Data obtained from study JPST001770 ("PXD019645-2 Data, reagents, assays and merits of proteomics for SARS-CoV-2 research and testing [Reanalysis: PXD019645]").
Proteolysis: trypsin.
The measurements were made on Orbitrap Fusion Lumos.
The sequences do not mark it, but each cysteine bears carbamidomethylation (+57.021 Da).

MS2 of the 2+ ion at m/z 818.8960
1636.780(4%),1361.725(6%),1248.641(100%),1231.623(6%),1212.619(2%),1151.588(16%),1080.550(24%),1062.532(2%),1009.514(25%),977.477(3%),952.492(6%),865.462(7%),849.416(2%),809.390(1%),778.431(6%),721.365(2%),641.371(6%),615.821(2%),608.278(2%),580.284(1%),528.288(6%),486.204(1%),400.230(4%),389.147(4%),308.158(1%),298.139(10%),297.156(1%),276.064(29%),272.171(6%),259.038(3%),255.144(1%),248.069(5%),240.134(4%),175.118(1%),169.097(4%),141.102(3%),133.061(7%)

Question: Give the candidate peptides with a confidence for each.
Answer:
* DCLPAAGSSHLQQPR | 99%

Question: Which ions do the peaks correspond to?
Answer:
mz,ion
141.102,PA-CO internal
169.097,PA internal
175.118,y1
240.134,PAA internal
248.069,a2
255.144,y2-NH3
272.171,y2
276.064,b2
297.156,PAAG internal
389.147,b3
400.230,y3
486.204,b4
528.288,y4
615.821,y12-H2O^2
641.371,y5
778.431,y6
865.462,y7
952.492,y8
1009.514,y9
1062.532,y10-H2O
1080.550,y10
1151.588,y11
1231.623,y12-NH3
1248.641,y12
1361.725,y13
1636.780,precursor